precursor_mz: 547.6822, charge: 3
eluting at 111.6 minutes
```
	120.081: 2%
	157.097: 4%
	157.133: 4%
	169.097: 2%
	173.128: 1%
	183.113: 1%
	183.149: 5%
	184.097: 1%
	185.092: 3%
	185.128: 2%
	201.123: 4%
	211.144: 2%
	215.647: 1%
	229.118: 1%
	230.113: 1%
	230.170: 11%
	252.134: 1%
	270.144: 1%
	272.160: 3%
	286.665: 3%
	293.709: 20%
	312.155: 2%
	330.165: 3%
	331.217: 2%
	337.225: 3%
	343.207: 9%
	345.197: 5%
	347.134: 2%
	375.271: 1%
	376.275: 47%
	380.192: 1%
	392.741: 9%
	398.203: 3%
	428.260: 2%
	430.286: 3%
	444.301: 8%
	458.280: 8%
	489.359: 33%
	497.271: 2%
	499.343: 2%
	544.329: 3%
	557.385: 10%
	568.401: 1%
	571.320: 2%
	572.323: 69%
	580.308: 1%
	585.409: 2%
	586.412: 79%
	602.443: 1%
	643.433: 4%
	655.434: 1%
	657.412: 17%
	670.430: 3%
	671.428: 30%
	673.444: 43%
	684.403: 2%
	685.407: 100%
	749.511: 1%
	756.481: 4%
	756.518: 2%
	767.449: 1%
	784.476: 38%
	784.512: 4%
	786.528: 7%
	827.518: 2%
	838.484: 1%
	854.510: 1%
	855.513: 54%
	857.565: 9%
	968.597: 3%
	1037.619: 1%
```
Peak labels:
- internal-SP-CO, 157.097
- internal-AI-CO, 157.133
- internal-IS-CO, 173.128
- internal-IS-H2O, 183.113
- internal-PL-CO, 183.149
- internal-SP, 185.092
- internal-AI, 185.128
- internal-IS, 201.123
- internal-PL, 211.144
- tag ion, 230.170
- internal-AIS, 272.160
- y3^2, 293.709
- y4^2, 337.225
- b1, 345.197
- y1, 376.275
- a2, 430.286
- b2, 458.280
- y2, 489.359
- a3, 544.329
- y3-H2O, 568.401
- b3, 572.323
- y3, 586.412
- y4-H2O, 655.434
- a4, 657.412
- y4, 673.444
- b4, 685.407
- a5, 756.481
- b5-NH3, 767.449
- b5, 784.476
- y5, 786.528
- a6, 827.518
- b6-NH3, 838.484
- b6, 855.513
- y6, 857.565
- b7, 968.597
- b8-H2O, 1037.619
Candidate: [+229.1629]-DINLVAISPLK[+229.1629]
Match probability: 0.99
Molecular formula: C70[13C]8H135N15[15N]2O20 | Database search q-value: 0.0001 | Neutral mass: 1640.025 Da | Order taken from the database: none

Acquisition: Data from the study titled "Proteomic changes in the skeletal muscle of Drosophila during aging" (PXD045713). organism=Drosophila melanogaster. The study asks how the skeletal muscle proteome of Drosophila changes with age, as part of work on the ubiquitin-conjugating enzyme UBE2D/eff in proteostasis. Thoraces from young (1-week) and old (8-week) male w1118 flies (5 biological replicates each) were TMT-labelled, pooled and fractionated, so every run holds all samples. Recorded for this sample: run type: fraction series; strain: w1118; material: thorax (skeletal muscle), male; mixed conditions: age 1 week and 8 weeks; fraction: 6. For digestion, trypsin was used. Data were collected with HCD fragmentation on Orbitrap Fusion.